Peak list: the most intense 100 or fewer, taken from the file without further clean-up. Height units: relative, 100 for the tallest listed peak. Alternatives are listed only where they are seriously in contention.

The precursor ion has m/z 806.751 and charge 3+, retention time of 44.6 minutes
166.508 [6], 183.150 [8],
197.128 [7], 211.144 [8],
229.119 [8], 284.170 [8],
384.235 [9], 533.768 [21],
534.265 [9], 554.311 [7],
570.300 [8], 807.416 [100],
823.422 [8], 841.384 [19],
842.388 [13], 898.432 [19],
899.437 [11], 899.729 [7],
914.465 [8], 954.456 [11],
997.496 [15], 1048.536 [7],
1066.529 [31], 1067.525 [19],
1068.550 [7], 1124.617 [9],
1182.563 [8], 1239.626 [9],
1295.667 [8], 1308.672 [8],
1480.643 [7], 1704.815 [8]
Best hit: NLRPVNENEIELVVDNFFEK (prob. 0.90)
Modified residues: none
Formula: C108H168N28O35
Intensity explained: 35%
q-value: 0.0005
Neutral mass: 2417.231 Da
Residues the ladder does not order: N1-R3, P4-E9, E11-L12, V14-K20
Assigned peaks: 197.128 int. PV, 384.235 b3, 533.768 b9++, 534.265 b9++ isotope, 898.432 y7, 899.437 y7 isotope, 997.496 y8, 1066.529 b9, 1067.525 b9 isotope, 1239.626 y10

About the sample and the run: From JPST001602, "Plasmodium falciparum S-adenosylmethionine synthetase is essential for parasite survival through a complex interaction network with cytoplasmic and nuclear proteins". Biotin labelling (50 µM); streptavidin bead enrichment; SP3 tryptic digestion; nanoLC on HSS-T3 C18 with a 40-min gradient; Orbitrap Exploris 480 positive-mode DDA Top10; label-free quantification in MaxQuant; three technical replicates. Experimental condition: organism: Plasmodium falciparum; strain: NF54; extract: streptavidin pull-down of biotinylated proteins; method: nanoLC-MS/MS Orbitrap Exploris 480 DDA positive mode. The protease used was trypsin. The spectra were recorded with HCD fragmentation.